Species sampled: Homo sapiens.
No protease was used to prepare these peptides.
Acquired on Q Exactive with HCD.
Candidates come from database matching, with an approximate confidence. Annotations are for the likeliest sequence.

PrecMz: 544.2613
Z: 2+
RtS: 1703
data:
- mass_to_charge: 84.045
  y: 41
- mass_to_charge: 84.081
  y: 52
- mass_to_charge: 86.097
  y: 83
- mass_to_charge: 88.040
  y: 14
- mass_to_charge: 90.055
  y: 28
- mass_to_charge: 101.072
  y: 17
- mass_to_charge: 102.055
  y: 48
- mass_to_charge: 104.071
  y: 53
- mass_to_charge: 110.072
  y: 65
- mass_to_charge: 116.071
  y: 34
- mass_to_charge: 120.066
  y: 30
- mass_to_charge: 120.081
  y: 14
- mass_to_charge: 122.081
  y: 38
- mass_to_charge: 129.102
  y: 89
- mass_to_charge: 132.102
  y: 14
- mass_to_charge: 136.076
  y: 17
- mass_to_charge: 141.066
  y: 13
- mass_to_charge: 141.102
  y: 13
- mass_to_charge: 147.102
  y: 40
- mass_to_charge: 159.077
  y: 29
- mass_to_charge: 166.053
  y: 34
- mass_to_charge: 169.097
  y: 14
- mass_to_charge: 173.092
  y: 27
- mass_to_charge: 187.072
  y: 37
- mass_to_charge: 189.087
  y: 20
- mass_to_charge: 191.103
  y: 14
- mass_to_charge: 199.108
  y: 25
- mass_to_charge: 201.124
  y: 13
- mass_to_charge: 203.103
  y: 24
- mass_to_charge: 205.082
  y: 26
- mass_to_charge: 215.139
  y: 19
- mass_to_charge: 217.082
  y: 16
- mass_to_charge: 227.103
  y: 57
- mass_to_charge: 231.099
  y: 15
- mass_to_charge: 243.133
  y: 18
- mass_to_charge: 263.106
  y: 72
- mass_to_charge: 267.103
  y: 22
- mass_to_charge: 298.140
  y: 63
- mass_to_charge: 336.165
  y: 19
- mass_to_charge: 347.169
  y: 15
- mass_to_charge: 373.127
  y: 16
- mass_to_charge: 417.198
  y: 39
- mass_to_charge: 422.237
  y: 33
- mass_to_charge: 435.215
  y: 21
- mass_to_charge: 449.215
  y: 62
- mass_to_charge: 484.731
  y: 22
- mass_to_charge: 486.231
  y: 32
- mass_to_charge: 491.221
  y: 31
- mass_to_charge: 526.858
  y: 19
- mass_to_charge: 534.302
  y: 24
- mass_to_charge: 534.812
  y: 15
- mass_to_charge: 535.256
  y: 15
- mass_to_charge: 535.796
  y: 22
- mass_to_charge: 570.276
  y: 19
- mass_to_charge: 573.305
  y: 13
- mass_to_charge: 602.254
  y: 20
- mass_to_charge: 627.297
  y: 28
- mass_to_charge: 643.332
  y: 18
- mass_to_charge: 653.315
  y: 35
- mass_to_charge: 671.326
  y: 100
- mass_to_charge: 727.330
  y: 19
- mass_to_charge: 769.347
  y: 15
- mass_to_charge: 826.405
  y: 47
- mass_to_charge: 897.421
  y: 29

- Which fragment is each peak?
  120.066 is y1 +T, 191.103 is y2 +A, 417.198 is y4 +PE, 570.276 is b4, 671.326 is b5 +T, 336.165 is b5^2+, 897.421 is b7 +PE, 449.215 is b7^2+, 484.731 is b8^2+ +A, 102.055 is y1-H2O, 173.092 is y2-H2O, 653.315 is b5-H2O, 643.332 is a5, 535.256 is precursor-H2O^2+, 298.140 is internal-PEA, 84.045 is immonium E-H2O, 110.072 is immonium H, 120.081 is immonium F

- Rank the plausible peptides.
  REHFTPEAT
Estimated confidence: very high, 98%